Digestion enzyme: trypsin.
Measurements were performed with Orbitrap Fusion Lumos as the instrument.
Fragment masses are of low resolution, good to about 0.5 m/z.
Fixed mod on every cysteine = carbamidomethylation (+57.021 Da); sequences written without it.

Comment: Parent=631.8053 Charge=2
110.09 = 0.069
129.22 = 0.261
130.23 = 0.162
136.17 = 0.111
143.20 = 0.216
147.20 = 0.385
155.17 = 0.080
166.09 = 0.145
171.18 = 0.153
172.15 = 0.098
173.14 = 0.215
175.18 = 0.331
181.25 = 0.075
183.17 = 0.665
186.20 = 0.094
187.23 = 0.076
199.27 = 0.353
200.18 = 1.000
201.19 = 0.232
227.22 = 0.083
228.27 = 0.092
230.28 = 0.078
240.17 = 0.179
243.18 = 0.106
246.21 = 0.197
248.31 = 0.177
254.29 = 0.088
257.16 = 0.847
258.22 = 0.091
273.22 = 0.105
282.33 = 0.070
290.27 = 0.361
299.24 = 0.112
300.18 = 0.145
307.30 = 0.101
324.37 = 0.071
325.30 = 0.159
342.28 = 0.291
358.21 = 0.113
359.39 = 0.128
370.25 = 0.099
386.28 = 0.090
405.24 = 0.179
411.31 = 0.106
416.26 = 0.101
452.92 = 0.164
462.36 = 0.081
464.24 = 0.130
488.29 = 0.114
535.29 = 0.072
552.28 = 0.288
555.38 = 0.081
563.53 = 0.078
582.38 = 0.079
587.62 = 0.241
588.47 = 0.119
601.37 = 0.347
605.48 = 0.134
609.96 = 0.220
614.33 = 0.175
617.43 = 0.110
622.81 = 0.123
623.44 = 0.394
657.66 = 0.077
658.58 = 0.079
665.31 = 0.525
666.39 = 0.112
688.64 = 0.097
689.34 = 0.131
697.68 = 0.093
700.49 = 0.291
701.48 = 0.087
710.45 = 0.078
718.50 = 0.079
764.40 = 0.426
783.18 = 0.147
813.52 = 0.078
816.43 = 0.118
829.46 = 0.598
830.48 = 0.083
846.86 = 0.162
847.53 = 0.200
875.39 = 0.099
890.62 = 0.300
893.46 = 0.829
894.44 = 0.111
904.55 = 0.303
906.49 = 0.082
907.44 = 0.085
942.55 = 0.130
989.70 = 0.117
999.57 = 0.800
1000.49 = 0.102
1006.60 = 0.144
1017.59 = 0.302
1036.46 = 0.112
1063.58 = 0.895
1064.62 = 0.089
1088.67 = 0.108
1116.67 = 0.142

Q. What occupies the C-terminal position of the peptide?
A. That is arginine (R).

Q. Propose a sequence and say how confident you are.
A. AQGIEVLM[Oxidation]DDR
Probability correct: 0.99

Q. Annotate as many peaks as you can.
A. [(175.18, "y1"), (183.17, "b2-NH3"), (200.18, "b2"), (240.17, "b3-NH3"), (257.16, "b3"), (273.22, "y2-NH3"), (290.27, "y2"), (324.37, "y5-H2O(2+)"), (342.28, "a4"), (370.25, "b4"), (405.24, "y3"), (535.29, "y4-NH3"), (552.28, "y4"), (622.81, "precursor-H2O(2+)"), (665.31, "y5"), (666.39, "y5 isotope"), (764.40, "y6"), (893.46, "y7"), (894.44, "y7 isotope"), (1006.60, "y8"), (1063.58, "y9"), (1064.62, "y9 isotope"), (1088.67, "b10")]

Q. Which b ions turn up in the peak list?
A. b2, b3, b4 and b10.